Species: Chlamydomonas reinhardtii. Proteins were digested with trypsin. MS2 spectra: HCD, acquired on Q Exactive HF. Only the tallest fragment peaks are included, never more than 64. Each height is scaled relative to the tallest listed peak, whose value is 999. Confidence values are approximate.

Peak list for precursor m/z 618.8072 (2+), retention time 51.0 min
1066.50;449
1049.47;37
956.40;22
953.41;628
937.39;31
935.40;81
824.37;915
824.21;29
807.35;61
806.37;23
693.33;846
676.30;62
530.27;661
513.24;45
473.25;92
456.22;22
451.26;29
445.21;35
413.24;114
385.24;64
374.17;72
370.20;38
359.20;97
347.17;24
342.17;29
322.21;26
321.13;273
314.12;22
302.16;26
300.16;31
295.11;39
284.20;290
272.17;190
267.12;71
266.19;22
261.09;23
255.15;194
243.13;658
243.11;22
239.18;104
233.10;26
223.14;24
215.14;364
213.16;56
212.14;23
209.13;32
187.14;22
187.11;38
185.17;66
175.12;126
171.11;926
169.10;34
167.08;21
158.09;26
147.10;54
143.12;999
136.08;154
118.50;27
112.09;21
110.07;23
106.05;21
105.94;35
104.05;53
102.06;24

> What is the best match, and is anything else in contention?
AVLEMYGNSPR
Conf.: almost certain

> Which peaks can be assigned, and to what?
{"y1": 175.12, "y2": 272.17, "y3": 359.20, "y4": 473.25, "y5": 530.27, "y6": 693.33, "y6(2+)": 347.17, "y7": 824.37, "y8": 953.41, "y9": 1066.50, "b2": 171.11, "b3": 284.20, "b4": 413.24, "y1-17": 158.09, "y2-17": 255.15, "y4-17": 456.22, "y5-17": 513.24, "y6-17": 676.30, "y7-17": 807.35, "y8-18": 935.40, "y9-17": 1049.47, "b3-18": 266.19, "a2": 143.12, "a4": 385.24, "VL-28 internal": 185.17, "VL internal": 213.16, "LE-28 internal": 215.14, "EM-28 internal": 233.10, "LE internal": 243.13, "EM internal": 261.09, "MY-28 internal": 267.12, "MY internal": 295.11, "LEM internal": 374.17, "imm E": 102.06, "imm M": 104.05, "imm R-17": 112.09, "imm Y": 136.08}

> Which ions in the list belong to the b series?
b2, b3 and b4.

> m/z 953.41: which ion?
The peak at m/z 953.41 belongs to y8, i.e. the last 8 residues (EMYGNSPR), charge 1+.